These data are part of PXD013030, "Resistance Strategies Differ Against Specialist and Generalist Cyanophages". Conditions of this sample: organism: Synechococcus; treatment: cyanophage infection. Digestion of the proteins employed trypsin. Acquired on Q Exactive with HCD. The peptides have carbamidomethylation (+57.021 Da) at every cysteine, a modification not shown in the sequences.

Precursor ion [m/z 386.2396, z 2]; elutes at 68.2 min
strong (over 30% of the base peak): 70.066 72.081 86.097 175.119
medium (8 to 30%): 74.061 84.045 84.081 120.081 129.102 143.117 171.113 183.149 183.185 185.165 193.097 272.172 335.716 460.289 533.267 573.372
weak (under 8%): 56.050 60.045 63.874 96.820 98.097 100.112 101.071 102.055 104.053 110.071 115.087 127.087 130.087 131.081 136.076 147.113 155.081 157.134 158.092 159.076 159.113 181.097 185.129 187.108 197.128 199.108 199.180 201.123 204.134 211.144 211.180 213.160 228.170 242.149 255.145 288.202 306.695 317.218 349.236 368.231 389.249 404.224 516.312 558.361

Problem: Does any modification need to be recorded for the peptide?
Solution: None to report.

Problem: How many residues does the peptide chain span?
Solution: Number of residues: 7.

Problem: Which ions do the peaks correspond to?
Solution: y1+ +R at 175.119; y2+ +I at 288.202; y3+ +T at 389.249; y4+ +A at 460.289; y5+ +L at 573.372; y6++ +P at 335.716; b2+ +TP at 199.108; y1-NH3+ at 158.092; b2-H2O+ at 181.097; a1+ at 74.061; a2+ at 171.113; internal LA-CO at 157.134; internal PL-CO at 183.149; internal LA at 185.129; internal PL at 211.144; imm. P at 70.066; imm. L/I at 86.097

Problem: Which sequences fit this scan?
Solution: TPLATIR
Probability correct: 99%
Runners-up: none in contention

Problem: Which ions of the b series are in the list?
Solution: b2.